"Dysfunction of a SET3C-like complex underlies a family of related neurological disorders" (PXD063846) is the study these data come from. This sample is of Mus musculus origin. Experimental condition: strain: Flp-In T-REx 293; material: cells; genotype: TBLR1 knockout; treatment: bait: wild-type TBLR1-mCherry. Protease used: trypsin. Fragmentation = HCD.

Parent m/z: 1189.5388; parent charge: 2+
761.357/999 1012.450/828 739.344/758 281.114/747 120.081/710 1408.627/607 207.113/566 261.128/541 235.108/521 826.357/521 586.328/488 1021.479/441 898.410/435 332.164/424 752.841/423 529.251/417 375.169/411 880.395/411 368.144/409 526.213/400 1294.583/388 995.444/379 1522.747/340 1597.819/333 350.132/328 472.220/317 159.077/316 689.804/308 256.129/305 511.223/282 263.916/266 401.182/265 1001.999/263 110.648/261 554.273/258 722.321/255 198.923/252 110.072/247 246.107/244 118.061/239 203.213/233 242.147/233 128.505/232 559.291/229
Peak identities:
- 281.114: y2+ +FD
- 368.144: y3+ +S
- 526.213: y5+ +SA
- 472.220: b4+
- 898.410: b9+
- 1012.450: b10+ +N
- 1294.583: b13+ +PNA
- 1408.627: b14+ +N
- 350.132: y3-H2O+
- 880.395: b9-H2O+
- 246.107: int. SAS
- 256.129: int. PTG
- 332.164: int. M[Oxidation]LA
- 375.169: int. NLM[Oxidation]
- 120.081: imm. F
Possible peptides: {"WSPTGPGTNNPNANLM[Oxidation]LASASFD": 0.90}
Bonds covered: 8 of 22
Measured neutral mass: 2377.063 Da
Order not fixed by the main ion series: W1-T4, G5-N9, P11-A13, L15-A18, S19-A20, F22-D23